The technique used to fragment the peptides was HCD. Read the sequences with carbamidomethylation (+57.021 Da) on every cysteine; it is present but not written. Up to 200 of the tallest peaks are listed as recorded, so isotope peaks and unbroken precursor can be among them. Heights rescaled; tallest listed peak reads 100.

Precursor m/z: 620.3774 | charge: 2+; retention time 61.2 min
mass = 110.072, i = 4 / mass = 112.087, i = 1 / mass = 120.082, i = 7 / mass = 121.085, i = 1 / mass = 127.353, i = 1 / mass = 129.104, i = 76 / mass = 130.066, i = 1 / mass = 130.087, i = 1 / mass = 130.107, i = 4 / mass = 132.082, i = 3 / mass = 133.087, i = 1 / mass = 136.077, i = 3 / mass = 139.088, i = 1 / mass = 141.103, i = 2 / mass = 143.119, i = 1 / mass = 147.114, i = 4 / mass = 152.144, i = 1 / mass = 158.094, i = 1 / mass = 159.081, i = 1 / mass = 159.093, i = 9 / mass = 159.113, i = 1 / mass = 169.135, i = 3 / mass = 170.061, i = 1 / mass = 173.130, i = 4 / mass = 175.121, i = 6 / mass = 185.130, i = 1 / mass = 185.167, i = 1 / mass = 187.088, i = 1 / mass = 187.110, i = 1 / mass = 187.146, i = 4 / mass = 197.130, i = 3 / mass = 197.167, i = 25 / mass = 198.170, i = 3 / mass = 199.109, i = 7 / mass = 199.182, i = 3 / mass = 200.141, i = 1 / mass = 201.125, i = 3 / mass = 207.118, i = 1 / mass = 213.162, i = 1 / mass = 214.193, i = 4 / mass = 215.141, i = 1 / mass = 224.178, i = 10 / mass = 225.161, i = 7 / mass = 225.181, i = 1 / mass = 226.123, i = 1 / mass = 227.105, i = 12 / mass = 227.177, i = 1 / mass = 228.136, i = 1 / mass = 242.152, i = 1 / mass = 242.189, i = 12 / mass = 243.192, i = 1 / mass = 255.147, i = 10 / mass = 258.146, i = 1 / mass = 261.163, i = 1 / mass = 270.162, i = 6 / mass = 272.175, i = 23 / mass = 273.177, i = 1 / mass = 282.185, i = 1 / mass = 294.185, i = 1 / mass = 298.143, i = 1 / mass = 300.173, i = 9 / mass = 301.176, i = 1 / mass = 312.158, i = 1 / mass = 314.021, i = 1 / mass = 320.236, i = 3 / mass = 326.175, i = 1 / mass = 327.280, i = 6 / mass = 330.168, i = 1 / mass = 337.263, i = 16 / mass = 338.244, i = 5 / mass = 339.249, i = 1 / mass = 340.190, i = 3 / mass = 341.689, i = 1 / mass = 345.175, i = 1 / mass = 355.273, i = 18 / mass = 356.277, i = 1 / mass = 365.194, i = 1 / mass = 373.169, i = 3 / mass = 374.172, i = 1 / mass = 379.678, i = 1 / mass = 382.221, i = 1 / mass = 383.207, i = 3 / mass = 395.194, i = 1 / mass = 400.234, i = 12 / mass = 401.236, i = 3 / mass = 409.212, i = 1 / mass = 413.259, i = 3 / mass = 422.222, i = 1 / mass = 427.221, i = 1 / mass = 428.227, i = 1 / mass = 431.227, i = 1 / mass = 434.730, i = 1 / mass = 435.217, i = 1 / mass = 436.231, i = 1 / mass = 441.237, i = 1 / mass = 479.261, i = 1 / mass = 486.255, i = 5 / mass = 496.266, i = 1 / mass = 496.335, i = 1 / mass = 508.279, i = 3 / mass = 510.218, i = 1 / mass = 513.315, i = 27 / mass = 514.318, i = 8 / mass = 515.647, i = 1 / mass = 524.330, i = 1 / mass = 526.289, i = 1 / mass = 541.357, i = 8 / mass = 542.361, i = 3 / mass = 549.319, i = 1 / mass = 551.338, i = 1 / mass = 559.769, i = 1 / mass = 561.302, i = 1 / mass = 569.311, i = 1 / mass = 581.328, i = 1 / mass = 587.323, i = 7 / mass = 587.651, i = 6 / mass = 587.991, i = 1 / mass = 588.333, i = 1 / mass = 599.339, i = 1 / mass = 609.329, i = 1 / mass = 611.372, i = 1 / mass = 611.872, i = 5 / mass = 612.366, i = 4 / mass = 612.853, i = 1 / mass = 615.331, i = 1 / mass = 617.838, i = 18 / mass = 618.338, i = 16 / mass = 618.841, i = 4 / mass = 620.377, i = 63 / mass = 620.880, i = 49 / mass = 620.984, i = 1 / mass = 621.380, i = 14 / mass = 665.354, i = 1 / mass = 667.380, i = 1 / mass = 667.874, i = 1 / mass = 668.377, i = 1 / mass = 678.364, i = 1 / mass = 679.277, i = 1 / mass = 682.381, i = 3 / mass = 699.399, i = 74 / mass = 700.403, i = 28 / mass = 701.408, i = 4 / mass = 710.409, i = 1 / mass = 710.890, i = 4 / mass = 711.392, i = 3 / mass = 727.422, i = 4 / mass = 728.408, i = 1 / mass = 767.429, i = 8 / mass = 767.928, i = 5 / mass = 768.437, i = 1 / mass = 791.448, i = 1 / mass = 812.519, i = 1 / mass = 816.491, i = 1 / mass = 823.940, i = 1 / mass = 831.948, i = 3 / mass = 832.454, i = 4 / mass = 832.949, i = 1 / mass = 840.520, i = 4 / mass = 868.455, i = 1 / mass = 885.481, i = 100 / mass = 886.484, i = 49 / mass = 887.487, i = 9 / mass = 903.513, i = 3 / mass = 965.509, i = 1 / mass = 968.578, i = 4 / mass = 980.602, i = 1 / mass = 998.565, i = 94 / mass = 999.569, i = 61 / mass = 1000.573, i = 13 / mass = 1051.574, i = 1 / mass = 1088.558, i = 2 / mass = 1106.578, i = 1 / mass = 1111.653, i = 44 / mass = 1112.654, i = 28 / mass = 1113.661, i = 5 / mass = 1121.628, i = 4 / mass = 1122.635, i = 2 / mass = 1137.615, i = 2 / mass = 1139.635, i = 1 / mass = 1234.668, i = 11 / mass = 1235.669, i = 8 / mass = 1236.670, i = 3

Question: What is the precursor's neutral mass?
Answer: Neutral mass = 2 × (m/z − 1.00728) = 1238.740 Da.

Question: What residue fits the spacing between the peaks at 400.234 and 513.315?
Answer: Gap 113.081: leucine or isoleucine (L/I), residue mass 113.084.

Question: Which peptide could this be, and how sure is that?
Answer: KLLWWLQPR (0.99)

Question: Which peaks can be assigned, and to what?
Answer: y1 = 175.121 | y2 = 272.175 | y3 = 400.234 | y4 = 513.315 | y5 = 699.399 | y6 = 885.481 | y7 = 998.565 | y8 = 1111.653 | b2 = 242.189 | b3 = 355.273 | b4 = 541.357 | b6 = 840.520 | b7 = 968.578 | y1-NH3 = 158.094 | y2-NH3 = 255.147 | y3-H2O = 382.221 | y3-NH3 = 383.207 | y5-NH3^2+ = 341.689 | y6-NH3 = 868.455 | y6-NH3^2+ = 434.730 | b2-H2O = 224.178 | b2-NH3 = 225.161 | b3-H2O = 337.263 | b3-NH3 = 338.244 | b4-NH3 = 524.330 | b5-NH3 = 710.409 | a2 = 214.193 | a3 = 327.280 | a6 = 812.519 | precursor-H2O^2+ = 611.372 | precursor^2+ = 620.377 | int. LL-CO = 199.182 | int. LL = 227.177 | int. LQ = 242.152 | int. LW = 300.173 | int. WW-CO = 345.175 | int. WW = 373.169 | int. LLW = 413.259 | int. LWW = 486.255 | int. LLWW = 599.339 | Imm-R-NH3 = 112.087 | Imm-W = 159.093 | b2-H2O isotope = 225.181 | b2 isotope = 243.192 | y2 isotope = 273.177 | int. LW isotope = 301.176 | b3-NH3 isotope = 339.249 | b3 isotope = 356.277 | int. WW isotope = 374.172 | y3 isotope = 401.236 | y4 isotope = 514.318 | b4 isotope = 542.361 | precursor^2+ isotope = 620.880 | precursor^2+ 2nd isotope = 621.380 | y5 isotope = 700.403 | y5 2nd isotope = 701.408 | y6 isotope = 886.484 | y6 2nd isotope = 887.487 | y7 isotope = 999.569 | y7 2nd isotope = 1000.573 | y8 isotope = 1112.654 | y8 2nd isotope = 1113.661

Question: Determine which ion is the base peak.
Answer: Ion y6 is the peak at m/z 885.481: the last 6 residues (WWLQPR), charge 1+.

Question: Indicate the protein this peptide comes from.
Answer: Metallophosphoesterase 1 (MPPE1, Q53F39), residues 289 to 297.